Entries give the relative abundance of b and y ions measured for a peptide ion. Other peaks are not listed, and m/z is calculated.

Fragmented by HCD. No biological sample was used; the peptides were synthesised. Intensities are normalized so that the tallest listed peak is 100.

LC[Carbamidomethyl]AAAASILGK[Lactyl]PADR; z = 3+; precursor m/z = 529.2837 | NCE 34
175.119	28	y1
229.622	9	y4(2+)
290.146	2	y2
329.680	3	y5(2+)
361.183	5	y3
414.732	2	y7(2+)
458.236	77	y4
658.352	12	y5
715.373	100	y6
828.457	36	y7
941.541	1	y8
1028.573	1	y9

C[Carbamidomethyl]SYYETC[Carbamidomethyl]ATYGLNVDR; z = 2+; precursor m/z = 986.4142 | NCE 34
175.119	90	y1
248.070	54	b2
290.146	15	y2
389.214	12	y3
411.133	86	b3
503.257	22	y4
673.363	49	y6
836.426	39	y7
937.474	50	y8
1008.511	51	y9
1168.542	55	y10
1269.589	100	y11
1398.632	54	y12
1561.695	31	y13

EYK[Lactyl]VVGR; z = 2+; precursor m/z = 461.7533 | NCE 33
175.119	19	y1
232.140	43	y2
293.113	1	b2
315.700	9	y5(2+)
331.209	68	y3
374.697	1	b6(2+)
397.232	3	y6(2+)
430.277	100	y4
493.229	7	b3
630.393	54	y5
793.457	5	y6

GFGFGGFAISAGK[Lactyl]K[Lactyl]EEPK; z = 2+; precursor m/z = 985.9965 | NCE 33
147.113	100	y1
205.097	33	b2
244.166	51	y2
262.119	41	b3
409.187	22	b4
502.251	29	y4
702.367	24	y5
957.486	53	y17(2+)
959.504	21	y7
1030.542	20	y8
1117.573	71	y9
1230.658	28	y10
1301.695	21	y11

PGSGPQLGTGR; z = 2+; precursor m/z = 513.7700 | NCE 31
155.081	78	b2
175.119	15	y1
232.140	6	y2
242.114	41	b3
299.135	25	b4
333.188	11	y3
364.706	24	y7(2+)
390.210	72	y4
393.217	8	y8(2+)
396.188	1	b5
436.733	5	y9(2+)
465.244	4	y10(2+)
503.294	38	y5
524.246	8	b6
631.352	13	y6
637.330	10	b7
694.352	2	b8
728.405	62	y7
785.426	48	y8
795.400	1	b9
852.421	1	b10
872.458	64	y9
929.480	100	y10

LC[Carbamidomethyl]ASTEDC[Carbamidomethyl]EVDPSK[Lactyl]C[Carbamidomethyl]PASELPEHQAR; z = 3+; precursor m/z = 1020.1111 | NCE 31
175.119	38	y1
246.156	6	y2
369.188	34	y6(2+)
374.215	17	y3
425.730	4	y7(2+)
490.251	4	y8(2+)
511.274	21	y4
533.239	1	b5
533.767	4	y9(2+)
617.812	53	y11(2+)
640.316	8	y5
737.369	100	y6
850.453	25	y7
889.928	6	y15(2+)
979.496	4	y8
1066.528	25	y9
1137.565	16	y10
1199.026	4	y20(2+)
1234.617	86	y11

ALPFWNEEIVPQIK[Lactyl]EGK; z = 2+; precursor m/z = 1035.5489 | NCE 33
147.113	6	y1
185.128	3	b2
204.134	10	y2
282.181	6	b3
333.177	5	y3
533.293	26	y4
615.329	3	b5
646.377	12	y5
774.436	4	y6
871.488	100	y7
970.557	23	y8
987.457	3	b8
1083.641	8	y9
1212.683	9	y10
1341.726	8	y11
1455.769	10	y12
1641.848	5	y13

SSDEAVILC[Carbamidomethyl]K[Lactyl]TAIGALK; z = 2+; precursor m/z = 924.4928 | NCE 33
147.113	31	y1
175.071	7	b2
260.197	26	y2
290.098	35	b3
331.234	9	y3
388.255	100	y4
419.141	26	b4
490.178	84	b5
501.340	45	y5
572.377	40	y6
589.246	65	b6
673.424	45	y7
702.330	21	b7
815.415	8	b8
873.540	31	y8